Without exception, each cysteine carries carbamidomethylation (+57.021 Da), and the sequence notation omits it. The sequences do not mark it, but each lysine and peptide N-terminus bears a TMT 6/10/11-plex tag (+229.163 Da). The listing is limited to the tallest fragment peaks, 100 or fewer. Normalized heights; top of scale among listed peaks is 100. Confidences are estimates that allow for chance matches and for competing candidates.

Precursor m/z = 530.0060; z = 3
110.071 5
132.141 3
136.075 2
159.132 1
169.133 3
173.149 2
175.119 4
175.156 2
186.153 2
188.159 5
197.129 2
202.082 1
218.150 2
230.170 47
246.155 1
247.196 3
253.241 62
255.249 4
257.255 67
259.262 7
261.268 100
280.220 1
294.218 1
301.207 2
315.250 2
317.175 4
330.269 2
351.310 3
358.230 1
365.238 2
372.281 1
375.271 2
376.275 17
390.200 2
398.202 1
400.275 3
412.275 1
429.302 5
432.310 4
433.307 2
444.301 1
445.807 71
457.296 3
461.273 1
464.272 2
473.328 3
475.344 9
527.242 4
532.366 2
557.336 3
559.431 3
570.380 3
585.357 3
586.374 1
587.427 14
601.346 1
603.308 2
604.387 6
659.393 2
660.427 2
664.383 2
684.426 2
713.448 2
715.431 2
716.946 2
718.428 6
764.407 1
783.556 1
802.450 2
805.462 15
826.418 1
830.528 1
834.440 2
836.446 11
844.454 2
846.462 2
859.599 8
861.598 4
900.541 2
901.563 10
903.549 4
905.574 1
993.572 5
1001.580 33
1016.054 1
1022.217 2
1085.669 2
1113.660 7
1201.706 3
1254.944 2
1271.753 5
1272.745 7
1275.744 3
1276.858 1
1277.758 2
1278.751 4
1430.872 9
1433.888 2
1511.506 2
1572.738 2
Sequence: KPVSNEVK, very high, 99%
Modifications: only the fixed ones
Elemental formula: C63[13C]12H129N14[15N]3O19
Error: -0.2 ppm
Share of listed intensity explained: 24%
Backbone bonds with an ion: 6 of 7
Residues whose order the peaks leave open: P2-V3
Peak identities: tag ion 230.170; b1 2+ 294.218; y1 376.275; y2 475.344; b6 2+ 557.336; a1 559.431; y3-H2O 586.374; b1 587.427; y3 604.387; y4 718.428; b3 783.556; y5 805.462; y7 1001.580; a6 1085.669; b6 1113.660

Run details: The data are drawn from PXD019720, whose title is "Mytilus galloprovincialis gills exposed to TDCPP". The biological material was derived from Mytilus galloprovincialis. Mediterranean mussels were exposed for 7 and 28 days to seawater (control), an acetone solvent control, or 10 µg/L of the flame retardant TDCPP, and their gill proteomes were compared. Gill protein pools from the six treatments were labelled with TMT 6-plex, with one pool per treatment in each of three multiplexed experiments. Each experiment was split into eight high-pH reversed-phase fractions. The sample: run type: fraction series; material: gills; mixed conditions: control, solvent control (acetone) and TDCPP 10 µg/L at 7 and 28 days; extract: high pH reversed-phase peptide fraction; fraction: fraction 6. The digest was prepared with trypsin. The experiment used LTQ Orbitrap Elite as its mass spectrometer.